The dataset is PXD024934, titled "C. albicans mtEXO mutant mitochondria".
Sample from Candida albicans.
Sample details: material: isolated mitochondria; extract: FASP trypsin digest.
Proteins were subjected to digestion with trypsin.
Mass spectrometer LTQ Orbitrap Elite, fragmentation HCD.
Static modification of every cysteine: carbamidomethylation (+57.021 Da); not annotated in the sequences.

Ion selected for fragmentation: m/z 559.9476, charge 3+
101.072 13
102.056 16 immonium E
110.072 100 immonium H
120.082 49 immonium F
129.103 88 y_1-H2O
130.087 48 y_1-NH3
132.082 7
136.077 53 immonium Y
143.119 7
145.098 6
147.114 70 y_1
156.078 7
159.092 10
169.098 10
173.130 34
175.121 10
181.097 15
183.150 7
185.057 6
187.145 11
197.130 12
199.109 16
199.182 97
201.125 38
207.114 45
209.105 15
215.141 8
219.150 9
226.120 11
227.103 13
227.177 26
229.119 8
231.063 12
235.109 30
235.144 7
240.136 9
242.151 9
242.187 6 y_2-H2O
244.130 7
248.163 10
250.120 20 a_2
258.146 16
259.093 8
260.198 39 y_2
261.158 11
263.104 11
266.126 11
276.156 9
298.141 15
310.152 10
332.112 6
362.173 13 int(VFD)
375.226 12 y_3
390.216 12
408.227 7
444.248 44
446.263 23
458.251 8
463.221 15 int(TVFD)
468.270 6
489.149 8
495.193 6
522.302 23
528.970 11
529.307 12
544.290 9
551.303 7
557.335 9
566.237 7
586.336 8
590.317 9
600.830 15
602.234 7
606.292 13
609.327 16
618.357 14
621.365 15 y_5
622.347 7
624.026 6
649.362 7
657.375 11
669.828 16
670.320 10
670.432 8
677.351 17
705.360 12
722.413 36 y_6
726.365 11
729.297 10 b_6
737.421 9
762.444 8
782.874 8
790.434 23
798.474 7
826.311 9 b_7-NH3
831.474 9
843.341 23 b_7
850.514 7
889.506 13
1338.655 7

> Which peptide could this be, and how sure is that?
  NYAHENNITVFDIK, probability 99%
Likely co-fragmented peptide: IIIDDEELKYPTTK, 3+, precursor 559.97. Ions: 227.177 -> b_2 | 248.163 -> y_2 | 446.263 -> y_4 | 609.327 -> y_5 | 737.421 -> y_6 | 850.514 -> y_7 | 1338.655 -> y_11